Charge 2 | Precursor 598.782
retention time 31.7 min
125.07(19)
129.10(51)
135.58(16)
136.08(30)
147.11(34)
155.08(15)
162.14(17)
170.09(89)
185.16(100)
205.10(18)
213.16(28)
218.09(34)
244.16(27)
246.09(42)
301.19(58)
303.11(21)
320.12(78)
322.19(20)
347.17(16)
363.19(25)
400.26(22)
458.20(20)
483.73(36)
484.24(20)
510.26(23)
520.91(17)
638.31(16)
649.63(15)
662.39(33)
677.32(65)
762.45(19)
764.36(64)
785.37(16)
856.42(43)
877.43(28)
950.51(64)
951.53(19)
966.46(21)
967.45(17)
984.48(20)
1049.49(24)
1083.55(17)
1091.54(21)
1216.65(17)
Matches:
1) FGDLSPEEFR, 99%
Chemical formula: C54H77N13O18; Calculated mass: 1195.5510 Da; Share of listed intensity explained: 21%; Cleavages seen: 6 of 9; Measured neutral mass: 1195.549 Da; Order not fixed by the main ion series: P6-E8, F9-R10
Marked peaks:
205.10 → b2
320.12 → b3
322.19 → y2
677.32 → y5
764.36 → y6
877.43 → y7
1049.49 → y9

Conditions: Conditions of this sample: organism: Plasmodium falciparum. The protein sample was treated with trypsin for digestion. Peptides were fragmented with HCD.